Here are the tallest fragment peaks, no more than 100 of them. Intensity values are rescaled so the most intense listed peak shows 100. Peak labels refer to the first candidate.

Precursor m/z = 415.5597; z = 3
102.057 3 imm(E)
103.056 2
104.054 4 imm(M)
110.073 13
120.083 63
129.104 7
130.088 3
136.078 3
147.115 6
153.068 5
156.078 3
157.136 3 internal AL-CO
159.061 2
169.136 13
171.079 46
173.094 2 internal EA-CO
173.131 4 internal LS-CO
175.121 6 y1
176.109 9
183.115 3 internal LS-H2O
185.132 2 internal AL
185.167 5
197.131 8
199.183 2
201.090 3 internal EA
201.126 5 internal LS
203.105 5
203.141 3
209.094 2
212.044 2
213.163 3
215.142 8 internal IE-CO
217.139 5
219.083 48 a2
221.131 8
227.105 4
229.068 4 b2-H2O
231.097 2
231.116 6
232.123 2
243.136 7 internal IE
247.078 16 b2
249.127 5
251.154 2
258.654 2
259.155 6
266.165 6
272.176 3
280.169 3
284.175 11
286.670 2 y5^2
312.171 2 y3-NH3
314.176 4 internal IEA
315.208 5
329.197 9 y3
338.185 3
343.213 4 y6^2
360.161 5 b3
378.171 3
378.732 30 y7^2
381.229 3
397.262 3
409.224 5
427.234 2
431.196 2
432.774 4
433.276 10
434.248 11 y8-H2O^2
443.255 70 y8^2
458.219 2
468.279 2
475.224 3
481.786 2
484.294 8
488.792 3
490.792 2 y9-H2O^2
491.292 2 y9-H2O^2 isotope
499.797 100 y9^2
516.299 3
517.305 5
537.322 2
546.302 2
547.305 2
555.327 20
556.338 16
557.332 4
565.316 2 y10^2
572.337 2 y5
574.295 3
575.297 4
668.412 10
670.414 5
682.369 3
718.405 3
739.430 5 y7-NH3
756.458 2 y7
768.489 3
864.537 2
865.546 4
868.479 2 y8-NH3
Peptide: DMIEALSRPGR
How sure: confident
Mods: none | Elemental formula: C51H89N17O17S | Precursor error: +18.4 ppm | Intensity explained: 47% | Bond coverage: 8 of 10 | Protein match: Tex family protein (RAK27_02240, A0AAW9K2F2) | Residues: 619-629 | Measured neutral mass: 1243.657 Da | Order taken from the database: S7-R8, P9-G10
Further peaks fit a co-eluting peptide: FTEPVIASLHK (3+, m/z 414.57): y1 = 147.115 | b2 = 249.127 | y2 = 284.175 | b3 = 378.171 | y3 = 397.262 | b4 = 475.224 | y4 = 484.294 | b5 = 574.295 | y8 = 864.537

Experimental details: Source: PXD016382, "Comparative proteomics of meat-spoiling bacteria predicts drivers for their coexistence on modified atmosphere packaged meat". Sample conditions: material: bacterial cells; medium: meat simulation medium; time: exponential growth phase. enzyme=trypsin. Instrument and fragmentation method: Q Exactive HF-X, HCD.